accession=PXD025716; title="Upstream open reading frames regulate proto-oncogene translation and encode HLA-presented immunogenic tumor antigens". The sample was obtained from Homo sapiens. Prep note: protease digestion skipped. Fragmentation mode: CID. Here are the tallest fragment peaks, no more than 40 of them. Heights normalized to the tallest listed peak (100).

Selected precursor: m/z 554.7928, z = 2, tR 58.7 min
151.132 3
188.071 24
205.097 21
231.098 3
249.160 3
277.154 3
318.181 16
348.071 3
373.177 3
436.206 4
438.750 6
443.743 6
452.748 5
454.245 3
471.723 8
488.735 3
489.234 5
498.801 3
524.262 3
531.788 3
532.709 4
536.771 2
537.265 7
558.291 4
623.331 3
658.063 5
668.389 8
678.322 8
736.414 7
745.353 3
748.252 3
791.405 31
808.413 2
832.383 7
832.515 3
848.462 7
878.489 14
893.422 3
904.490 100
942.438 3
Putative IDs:
* SEGVLVRYW (90%)
* TEYRGALLW (5%)
More than one sequence is compatible with the scan.
Modifications: none
Elemental formula: C52H77N13O14
Theoretical neutral mass: 1107.5713 Da
Precursor mass error: -0.2 ppm
Share of listed intensity explained: 42%
Backbone bonds with an ion: 4 of 8
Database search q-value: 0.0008
Identified fragments under the best match: {"205.097": "y1", "443.743": "b8-18^2+", "452.748": "b8^2+", "524.262": "y3", "623.331": "y4", "736.414": "y5", "904.490": "b8"}